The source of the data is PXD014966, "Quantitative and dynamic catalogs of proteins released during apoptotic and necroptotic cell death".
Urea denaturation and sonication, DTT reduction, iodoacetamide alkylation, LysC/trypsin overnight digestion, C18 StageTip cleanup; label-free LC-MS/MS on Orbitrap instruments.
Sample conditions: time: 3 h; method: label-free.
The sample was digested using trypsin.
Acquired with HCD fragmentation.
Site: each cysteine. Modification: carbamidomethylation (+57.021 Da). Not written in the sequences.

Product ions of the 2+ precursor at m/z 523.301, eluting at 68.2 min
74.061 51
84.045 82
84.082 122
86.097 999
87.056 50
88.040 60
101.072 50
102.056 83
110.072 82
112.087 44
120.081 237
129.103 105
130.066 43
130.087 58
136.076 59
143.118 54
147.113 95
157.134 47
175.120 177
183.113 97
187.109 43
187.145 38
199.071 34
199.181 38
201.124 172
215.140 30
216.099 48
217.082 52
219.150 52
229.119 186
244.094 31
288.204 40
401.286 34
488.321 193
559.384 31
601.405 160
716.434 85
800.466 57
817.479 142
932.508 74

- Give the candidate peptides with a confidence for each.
    LDTDISLIR | secure

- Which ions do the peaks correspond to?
  86.097: immonium L/I
488.321: y4
229.119: b2
175.120: y1
201.124: a2
601.405: y5
817.479: y7
716.434: y6
932.508: y8
88.040: immonium D
217.082: int(DT)
74.061: immonium T
112.087: immonium R-NH3
288.204: y2
199.071: int(DT-H2O)
401.286: y3

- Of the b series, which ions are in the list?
  b2.